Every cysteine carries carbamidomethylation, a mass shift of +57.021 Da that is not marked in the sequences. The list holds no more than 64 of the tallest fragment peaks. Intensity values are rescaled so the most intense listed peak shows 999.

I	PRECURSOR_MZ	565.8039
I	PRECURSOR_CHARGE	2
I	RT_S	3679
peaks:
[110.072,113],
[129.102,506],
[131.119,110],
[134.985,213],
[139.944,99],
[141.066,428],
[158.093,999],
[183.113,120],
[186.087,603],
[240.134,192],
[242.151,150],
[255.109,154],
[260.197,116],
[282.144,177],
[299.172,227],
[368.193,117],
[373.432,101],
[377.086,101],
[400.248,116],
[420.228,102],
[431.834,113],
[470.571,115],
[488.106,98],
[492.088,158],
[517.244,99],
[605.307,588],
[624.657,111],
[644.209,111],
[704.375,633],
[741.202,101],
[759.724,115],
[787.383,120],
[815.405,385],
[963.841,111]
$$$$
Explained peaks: 260.197 is y2 | 420.228 is y3 | 605.307 is y5 | 704.375 is y6 | 186.087 is b2 | 299.172 is b3 | 129.102 is y1-18 | 517.244 is y4-17 | 815.405 is y7-17 | 282.144 is b3-17 | 158.093 is a2 | 242.151 is internal LQ
Sequences that fit:
* NALQVANCLK [99%]
PTMs: only the fixed ones; Share of listed intensity explained: 60%; Measured neutral mass: 1129.593 Da

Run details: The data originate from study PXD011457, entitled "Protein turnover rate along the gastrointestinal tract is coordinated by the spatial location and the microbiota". Organism of origin: Mus musculus. Recorded for this sample: fraction: SAX fraction pH 11. The protease used was trypsin. Fragmented using HCD.